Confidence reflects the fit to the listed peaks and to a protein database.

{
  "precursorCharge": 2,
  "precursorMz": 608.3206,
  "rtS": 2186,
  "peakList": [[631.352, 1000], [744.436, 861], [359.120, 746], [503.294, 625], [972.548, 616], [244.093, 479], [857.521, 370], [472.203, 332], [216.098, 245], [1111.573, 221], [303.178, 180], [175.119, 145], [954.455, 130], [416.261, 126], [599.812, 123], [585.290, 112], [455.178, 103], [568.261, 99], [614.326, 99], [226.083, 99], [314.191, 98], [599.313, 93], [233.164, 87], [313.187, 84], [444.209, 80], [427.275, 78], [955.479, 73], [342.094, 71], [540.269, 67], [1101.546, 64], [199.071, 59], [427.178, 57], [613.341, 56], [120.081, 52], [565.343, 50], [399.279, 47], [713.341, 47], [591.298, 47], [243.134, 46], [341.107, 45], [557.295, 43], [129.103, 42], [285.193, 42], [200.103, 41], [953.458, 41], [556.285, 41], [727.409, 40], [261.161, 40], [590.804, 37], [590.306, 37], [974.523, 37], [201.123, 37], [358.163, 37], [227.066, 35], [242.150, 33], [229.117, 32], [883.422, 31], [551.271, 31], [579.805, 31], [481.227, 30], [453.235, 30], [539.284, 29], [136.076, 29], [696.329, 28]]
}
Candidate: NEDLLQSIQR - 99%
Modified residues: none | Formula: C50H86N16O19 | Monoisotopic mass: 1214.6255 Da | Intensity explained: 79% | Bond coverage: 8 of 9 | Observed mass: 1214.627 Da | Order not fixed by the main ion series: N1-E2
Assignments:
y1: 175.119
y2: 303.178
y3: 416.261
y4: 503.294
y5: 631.352
y6: 744.436
y7: 857.521
y8: 972.548
b2: 244.093
b3: 359.120
b4: 472.203
b5: 585.290
b6: 713.341
y5-H2O: 613.341
y5-NH3: 614.326
y6-NH3: 727.409
b2-H2O: 226.083
b2-NH3: 227.066
b3-H2O: 341.107
b3-NH3: 342.094
b4-NH3: 455.178
b5-NH3: 568.261
a2: 216.098
a4: 444.209
a5: 557.295
p-H2O²⁺: 599.313
p-NH3²⁺: 599.812
internal SI: 201.123
internal DL: 229.117
internal LQ: 242.150
internal EDL: 358.163

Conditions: Experimental condition: run type: standard. Fragmentation technique: HCD. No biological sample was used; the peptides were synthesised.